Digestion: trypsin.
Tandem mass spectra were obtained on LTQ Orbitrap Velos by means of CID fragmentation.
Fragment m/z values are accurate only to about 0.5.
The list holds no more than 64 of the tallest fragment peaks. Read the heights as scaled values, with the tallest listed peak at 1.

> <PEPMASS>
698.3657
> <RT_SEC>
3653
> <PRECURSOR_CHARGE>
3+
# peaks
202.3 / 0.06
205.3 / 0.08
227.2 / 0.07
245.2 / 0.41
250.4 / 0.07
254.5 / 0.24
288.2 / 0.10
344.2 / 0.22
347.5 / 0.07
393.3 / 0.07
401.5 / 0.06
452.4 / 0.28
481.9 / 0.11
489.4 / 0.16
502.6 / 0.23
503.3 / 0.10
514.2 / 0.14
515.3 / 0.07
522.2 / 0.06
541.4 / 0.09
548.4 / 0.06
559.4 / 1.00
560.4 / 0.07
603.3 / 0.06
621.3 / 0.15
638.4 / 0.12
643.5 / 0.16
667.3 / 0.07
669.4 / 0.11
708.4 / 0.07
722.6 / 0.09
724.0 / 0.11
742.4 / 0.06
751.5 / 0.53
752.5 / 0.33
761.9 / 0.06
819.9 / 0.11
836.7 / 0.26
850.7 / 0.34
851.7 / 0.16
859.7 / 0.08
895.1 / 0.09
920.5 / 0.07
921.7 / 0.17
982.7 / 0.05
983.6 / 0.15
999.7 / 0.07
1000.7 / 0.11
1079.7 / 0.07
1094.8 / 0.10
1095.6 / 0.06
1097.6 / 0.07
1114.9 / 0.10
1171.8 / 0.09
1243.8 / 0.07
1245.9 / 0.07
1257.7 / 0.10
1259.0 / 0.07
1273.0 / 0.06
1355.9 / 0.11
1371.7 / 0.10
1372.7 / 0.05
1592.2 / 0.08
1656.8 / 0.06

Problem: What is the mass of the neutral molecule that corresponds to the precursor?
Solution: Applying (m/z − 1.00728) × 3 yields 2092.075 Da.

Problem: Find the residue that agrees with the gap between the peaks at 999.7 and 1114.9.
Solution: The step is 115.2; aspartate (D) has residue mass 115.0 and matches it.

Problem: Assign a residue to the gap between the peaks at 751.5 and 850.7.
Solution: It works out to 99.2, which fits valine (V) (residue mass 99.1).

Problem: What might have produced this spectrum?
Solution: [iTRAQ8plex]-FEGIVEDYNYGTLLR [0.99]

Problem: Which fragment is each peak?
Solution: y2 288.2; y3 401.5; y4 502.6; y5 559.4; y6 722.6; y7 836.7; y8 999.7; y9 1114.9; y10 1243.8; b1 452.4; b3 638.4; b4 751.5; b5 850.7; b7 1094.8; b8 1257.7; b9 1371.7; b11 1592.2; y5-H2O 541.4; y8-NH3 982.7; y9-NH3 1097.6; y5 M+1 560.4; b4 M+1 752.5; b5 M+1 851.7; b9 M+1 1372.7

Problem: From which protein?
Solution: Polysaccharide biosynthesis domain containing 1 (Pbdc1, G3V6C3, Rattus norvegicus), residues 108 to 122 (shared; other genes: 1).

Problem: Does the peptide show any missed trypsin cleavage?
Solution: Missed sites: 0.